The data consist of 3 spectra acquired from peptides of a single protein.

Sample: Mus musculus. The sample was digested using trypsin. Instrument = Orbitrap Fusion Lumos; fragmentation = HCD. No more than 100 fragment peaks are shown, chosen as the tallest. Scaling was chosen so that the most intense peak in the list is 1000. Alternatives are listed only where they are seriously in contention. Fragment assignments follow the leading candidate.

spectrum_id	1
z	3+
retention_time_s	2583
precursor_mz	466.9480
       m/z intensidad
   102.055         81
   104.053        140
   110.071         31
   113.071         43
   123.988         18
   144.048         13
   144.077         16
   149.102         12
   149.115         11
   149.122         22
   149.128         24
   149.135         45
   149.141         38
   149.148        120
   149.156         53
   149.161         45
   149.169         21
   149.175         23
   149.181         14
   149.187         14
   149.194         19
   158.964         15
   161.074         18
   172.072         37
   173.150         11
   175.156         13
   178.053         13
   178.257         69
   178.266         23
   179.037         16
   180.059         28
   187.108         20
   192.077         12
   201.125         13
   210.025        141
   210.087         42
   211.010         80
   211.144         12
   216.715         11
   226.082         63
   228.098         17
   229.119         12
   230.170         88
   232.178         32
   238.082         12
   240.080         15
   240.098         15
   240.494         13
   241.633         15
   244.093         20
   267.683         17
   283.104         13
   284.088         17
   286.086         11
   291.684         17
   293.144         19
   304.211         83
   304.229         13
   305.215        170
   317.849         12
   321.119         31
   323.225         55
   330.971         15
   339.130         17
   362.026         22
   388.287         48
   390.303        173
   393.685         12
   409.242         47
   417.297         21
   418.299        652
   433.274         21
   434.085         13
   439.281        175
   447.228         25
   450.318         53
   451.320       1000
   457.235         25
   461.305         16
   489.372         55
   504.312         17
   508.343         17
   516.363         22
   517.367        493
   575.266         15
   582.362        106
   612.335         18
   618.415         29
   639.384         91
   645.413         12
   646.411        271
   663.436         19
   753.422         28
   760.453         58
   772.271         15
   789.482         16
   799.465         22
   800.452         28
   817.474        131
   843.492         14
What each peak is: 102.055 -> Imm-E, 104.053 -> Imm-M, 144.077 -> internal NG-CO, 172.072 -> internal NG, 201.125 -> internal VE-CO, 226.082 -> internal EN-H2O, 229.119 -> internal VE, 244.093 -> internal EN, 291.684 -> y2++, 305.215 -> intact tag, 390.303 -> a1, 418.299 -> b1, 451.320 -> y1, 489.372 -> a2, 517.367 -> b2, 582.362 -> y2, 618.415 -> a3, 639.384 -> y3, 646.411 -> b3, 753.422 -> y4, 760.453 -> b4, 789.482 -> a5, 799.465 -> b5-H2O, 800.452 -> b5-NH3, 817.474 -> b5
ID: (tmtpro)-LVENGMK(tmtpro)
Reliability: very high

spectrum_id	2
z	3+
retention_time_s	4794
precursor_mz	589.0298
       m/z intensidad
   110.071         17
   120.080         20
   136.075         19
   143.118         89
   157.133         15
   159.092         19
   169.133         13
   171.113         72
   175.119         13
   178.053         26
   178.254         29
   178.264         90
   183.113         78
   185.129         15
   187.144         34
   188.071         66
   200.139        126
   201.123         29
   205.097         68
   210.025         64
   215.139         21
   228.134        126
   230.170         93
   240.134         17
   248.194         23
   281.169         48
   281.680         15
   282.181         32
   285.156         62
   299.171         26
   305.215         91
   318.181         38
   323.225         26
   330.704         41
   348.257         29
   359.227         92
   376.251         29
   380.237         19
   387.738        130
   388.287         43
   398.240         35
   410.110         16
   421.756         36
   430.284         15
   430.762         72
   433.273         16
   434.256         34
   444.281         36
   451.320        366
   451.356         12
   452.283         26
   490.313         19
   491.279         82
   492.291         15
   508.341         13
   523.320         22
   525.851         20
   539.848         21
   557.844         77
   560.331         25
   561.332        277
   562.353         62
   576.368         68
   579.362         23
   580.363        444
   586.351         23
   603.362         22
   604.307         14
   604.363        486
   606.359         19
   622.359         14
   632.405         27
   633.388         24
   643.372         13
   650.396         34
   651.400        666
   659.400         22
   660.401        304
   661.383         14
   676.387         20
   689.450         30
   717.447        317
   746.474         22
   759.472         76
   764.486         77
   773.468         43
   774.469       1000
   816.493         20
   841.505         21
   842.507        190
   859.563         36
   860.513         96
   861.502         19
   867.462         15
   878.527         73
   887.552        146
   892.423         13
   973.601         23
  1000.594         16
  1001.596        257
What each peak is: 143.118 -> internal GL-CO, 157.133 -> internal IA-CO, 171.113 -> internal GL, 185.129 -> internal IA, 200.139 -> internal IN-CO, 228.134 -> internal IN, 281.680 -> y2-H2O++, 285.156 -> internal GIN, 299.171 -> internal NIA, 305.215 -> intact tag, 398.240 -> internal LGIN, 430.762 -> y5-H2O++, 434.256 -> b1, 451.320 -> y1, 491.279 -> b2, 562.353 -> y2-H2O, 576.368 -> a3, 580.363 -> y2, 586.351 -> b3-H2O, 604.363 -> b3, 633.388 -> y3-H2O, 651.400 -> y3, 689.450 -> a4, 717.447 -> b4, 746.474 -> y4-H2O, 764.486 -> y4, 774.469 -> b5, 859.563 -> a6, 860.513 -> y5-H2O, 861.502 -> y5-NH3, 878.527 -> y5, 887.552 -> b6, 973.601 -> y6-H2O, 1001.596 -> b7
ID: (tmtpro)-Q(deam)GLLGINIAEK(tmtpro)
Reliability: very high

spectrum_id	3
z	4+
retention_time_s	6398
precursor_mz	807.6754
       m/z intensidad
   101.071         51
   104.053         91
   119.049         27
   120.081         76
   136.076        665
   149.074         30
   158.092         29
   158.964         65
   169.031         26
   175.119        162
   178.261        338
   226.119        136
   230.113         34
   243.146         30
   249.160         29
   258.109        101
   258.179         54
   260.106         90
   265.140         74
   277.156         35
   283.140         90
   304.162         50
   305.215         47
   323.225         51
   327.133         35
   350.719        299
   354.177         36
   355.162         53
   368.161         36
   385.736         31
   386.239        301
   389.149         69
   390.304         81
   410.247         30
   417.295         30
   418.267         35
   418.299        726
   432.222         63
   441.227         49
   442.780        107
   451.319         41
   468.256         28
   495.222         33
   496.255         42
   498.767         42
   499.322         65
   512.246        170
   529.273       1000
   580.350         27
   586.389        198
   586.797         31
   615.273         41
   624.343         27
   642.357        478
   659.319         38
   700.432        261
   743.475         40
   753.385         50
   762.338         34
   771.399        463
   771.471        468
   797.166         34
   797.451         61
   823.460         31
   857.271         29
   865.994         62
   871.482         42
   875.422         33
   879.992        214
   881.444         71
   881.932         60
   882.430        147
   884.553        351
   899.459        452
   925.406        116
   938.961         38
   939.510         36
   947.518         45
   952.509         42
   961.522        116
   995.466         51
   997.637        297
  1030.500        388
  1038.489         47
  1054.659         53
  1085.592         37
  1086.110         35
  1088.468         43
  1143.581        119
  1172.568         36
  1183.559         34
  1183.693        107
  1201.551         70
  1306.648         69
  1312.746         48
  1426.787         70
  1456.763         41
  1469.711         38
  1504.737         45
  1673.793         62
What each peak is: 101.071 -> Imm-Q, 104.053 -> Imm-M, 120.081 -> Imm-F, 136.076 -> Imm-Y, 158.092 -> y1-NH3, 175.119 -> y1, 226.119 -> internal PQ, 230.113 -> internal QE-CO, 249.160 -> internal YL-CO, 258.109 -> internal QE, 260.106 -> internal MQ, 265.140 -> y4++, 277.156 -> internal YL, 283.140 -> internal PAN, 304.162 -> y2, 305.215 -> intact tag, 327.133 -> internal YY, 354.177 -> internal PANA, 355.162 -> internal PQE, 368.161 -> internal GFY, 389.149 -> internal MQE, 432.222 -> y3, 441.227 -> y7-H2O++, 512.246 -> y4-NH3, 529.273 -> y4, 580.350 -> b6, 624.343 -> y5-H2O, 642.357 -> y5, 753.385 -> y6-H2O, 771.399 -> y6, 797.451 -> b13-H2O++, 871.482 -> b14-NH3++, 879.992 -> b14++, 881.444 -> y7-H2O, 882.430 -> y7-NH3, 899.459 -> y7, 952.509 -> b15-H2O++, 961.522 -> b15++, 1030.500 -> y8, 1143.581 -> y9, 1306.648 -> y10, 1469.711 -> y11, 1673.793 -> y13
ID: LPANALLGEENK(tmtpro)GFYYLMQELPQER
Reliability: very high

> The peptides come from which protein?
Long-chain specific acyl-CoA dehydrogenase, mitochondrial (Acadl, P51174).

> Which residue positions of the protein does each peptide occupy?
QGLLGINIAEK (96-106), LVENGMK (234-240), LPANALLGEENKGFYYLMQELPQER (268-292).

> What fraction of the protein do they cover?
Coverage = 43/430 residues = 10%.